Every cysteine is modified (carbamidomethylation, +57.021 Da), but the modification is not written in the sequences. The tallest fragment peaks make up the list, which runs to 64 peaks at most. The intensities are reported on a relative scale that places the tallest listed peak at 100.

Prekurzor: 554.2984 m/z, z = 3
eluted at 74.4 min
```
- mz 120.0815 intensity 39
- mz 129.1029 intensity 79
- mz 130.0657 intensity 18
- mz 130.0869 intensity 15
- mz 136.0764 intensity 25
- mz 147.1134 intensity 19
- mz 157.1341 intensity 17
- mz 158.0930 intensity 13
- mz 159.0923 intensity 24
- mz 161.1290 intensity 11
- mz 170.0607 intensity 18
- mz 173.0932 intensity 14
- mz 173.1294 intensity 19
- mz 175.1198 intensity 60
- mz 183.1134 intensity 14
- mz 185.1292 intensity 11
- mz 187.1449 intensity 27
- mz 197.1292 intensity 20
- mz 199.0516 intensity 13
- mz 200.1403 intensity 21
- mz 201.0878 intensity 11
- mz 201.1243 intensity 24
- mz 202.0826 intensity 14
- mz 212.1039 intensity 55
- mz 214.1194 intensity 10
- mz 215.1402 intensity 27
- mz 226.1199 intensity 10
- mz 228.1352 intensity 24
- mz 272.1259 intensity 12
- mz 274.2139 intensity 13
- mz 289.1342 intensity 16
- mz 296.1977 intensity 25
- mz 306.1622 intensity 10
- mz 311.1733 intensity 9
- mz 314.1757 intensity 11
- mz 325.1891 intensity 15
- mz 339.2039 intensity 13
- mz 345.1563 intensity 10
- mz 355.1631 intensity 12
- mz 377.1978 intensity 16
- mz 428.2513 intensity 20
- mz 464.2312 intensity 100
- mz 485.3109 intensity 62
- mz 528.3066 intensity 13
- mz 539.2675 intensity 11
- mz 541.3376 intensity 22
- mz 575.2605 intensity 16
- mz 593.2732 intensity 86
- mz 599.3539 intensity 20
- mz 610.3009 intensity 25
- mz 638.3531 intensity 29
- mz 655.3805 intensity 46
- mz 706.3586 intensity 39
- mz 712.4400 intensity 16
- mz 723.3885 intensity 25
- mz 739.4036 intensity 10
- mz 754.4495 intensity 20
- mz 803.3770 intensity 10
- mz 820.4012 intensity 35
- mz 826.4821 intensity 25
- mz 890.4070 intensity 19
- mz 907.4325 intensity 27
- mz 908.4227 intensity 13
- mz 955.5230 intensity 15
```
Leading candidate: KLADLNVSNLESAMR (99%)
Modifications: none
Elemental formula: C69H121N21O24S
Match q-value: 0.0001
Organism: Kuenenia stuttgartiensis
Order not shown by the fragments: K1-D4
Peak assignments: y1 = 175.1198, y2 = 306.1622, y3 = 377.1978, y4 = 464.2312, y5 = 593.2732, y6 = 706.3586, y7 = 820.4012, y8 = 907.4325, b4 = 428.2513, b5 = 541.3376, b6 = 655.3805, b7 = 754.4495, b9 = 955.5230, y1-NH3 = 158.0930, y2-NH3 = 289.1342, y5-H2O = 575.2605, y7-NH3 = 803.3770, y8-NH3 = 890.4070, b3-NH3 = 296.1977, b6-NH3 = 638.3531, int LA-CO = 157.1341, int LA = 185.1292, int LN-CO = 200.1403, int SN = 202.0826, int NV = 214.1194, int LN = 228.1352

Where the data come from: Organisms in this study: Candidatus Kuenenia stuttgartensis and Candidatus Brocadia sapporoensis. The study characterises the surface-layer protein glycosylation of anammox bacteria, mainly Ca. Kuenenia stuttgartiensis, using a new untargeted glycoproteomics approach that bins glycan masses from high-resolution shotgun proteomics data. Enrichment culture biomass and a gel-isolated putative surface-layer protein of Ca. Brocadia sapporoensis were analysed. Digested with trypsin. The peptide ions were fragmented by HCD; the mass spectrometer was Q Exactive.